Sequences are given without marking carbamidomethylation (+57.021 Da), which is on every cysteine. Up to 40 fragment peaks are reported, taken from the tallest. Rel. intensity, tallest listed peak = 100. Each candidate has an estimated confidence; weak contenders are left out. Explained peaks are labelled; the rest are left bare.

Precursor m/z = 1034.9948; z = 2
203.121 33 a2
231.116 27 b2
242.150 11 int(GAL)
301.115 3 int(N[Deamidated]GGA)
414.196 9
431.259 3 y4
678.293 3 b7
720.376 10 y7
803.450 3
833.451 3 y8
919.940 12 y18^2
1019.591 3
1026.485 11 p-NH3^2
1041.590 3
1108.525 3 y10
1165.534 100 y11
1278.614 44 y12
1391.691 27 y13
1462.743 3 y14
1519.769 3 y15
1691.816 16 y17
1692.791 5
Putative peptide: MVFN[Deamidated]GGALIGCDLGTMNVAK
Assignment confidence: high, 98%
Runners-up: none
Molecular formula: C88H145N23O28S3; Calculated mass: 2067.9792 Da; Intensity explained: 93%; Bond coverage: 11 of 19; Protein match: Electron transfer flavoprotein-ubiquinone oxidoreductase (PP_4203, Q88F95); Residues: 326-345; Taxon: Pseudomonas putida; Neutral mass: 2067.975 Da; Residues the ladder does not order: M1-V2, N4-G5, C11-D12, G14-M16, N17-K20

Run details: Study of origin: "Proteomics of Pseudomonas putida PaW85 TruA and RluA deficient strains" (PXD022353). Source organism: Pseudomonas putida KT2440. Recorded for this sample: strain: PaW85 (KT2440 isogenic); material: whole cells; genotype: rluA deletion; medium: M9 glucose + casamino acids; time: mid-log phase. The enzyme used for digestion was trypsin. Instrument used: LTQ Orbitrap XL.